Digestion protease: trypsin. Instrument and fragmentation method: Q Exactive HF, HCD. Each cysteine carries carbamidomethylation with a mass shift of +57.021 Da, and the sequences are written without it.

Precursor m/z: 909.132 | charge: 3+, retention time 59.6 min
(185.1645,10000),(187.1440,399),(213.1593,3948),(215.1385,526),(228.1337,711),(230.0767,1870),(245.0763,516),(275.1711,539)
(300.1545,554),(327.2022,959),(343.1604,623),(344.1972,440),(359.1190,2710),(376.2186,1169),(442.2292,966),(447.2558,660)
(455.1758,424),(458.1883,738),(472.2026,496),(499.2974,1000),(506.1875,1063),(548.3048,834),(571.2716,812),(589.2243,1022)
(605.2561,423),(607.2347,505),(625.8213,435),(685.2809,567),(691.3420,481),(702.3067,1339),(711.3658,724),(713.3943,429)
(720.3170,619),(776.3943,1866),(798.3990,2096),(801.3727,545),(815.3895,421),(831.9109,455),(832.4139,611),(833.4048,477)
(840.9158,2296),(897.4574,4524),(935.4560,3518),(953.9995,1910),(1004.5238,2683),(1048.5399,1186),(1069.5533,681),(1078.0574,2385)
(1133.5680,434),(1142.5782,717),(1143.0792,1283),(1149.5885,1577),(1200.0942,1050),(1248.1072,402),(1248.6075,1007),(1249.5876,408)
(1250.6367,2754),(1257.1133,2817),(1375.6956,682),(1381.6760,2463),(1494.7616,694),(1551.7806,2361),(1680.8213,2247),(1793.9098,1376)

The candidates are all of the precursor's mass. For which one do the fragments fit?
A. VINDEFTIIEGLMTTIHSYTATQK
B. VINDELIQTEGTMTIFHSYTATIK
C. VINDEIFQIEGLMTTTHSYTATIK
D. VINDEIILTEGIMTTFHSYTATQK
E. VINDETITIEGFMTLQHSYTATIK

Candidate A. Matches (b and y ions) = 30 for A, 8 for B, 8 for C, 15 for D and 9 for E.

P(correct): 99%
Identified fragments:
  185.1645 a2
  187.1440 internal-TI-28
  213.1593 b2
  215.1385 internal-TI
  228.1337 internal-IN
  230.0767 internal-ND
  245.0763 internal-DE
  275.1711 y2
  300.1545 internal-IEG
  327.2022 b3
  343.1604 internal-IND
  359.1190 internal-NDE
  376.2186 y3
  442.2292 b4
  447.2558 y4
  472.2026 internal-INDE
  506.1875 internal-NDEF
  548.3048 y5
  571.2716 b5
  625.8213 y11^2
  691.3420 y12^2
  711.3658 y6
  776.3943 y14^2
  798.3990 y7
  801.3727 b7-18
  831.9109 y15-18^2
  832.4139 y15-18^2 isotope
  840.9158 y15^2
  897.4574 y16^2
  935.4560 y8
  953.9995 y17^2
  1004.5238 y18^2
  1048.5399 y9
  1069.5533 y19-17^2
  1078.0574 y19^2
  1133.5680 y20-18^2
  1142.5782 y20^2
  1143.0792 y20^2 isotope
  1149.5885 y10
  1200.0942 y21^2
  1248.1072 y22-18^2
  1248.6075 y22-17^2
  1250.6367 y11
  1257.1133 y22^2
  1381.6760 y12
  1494.7616 y13
  1551.7806 y14
  1680.8213 y15
  1793.9098 y16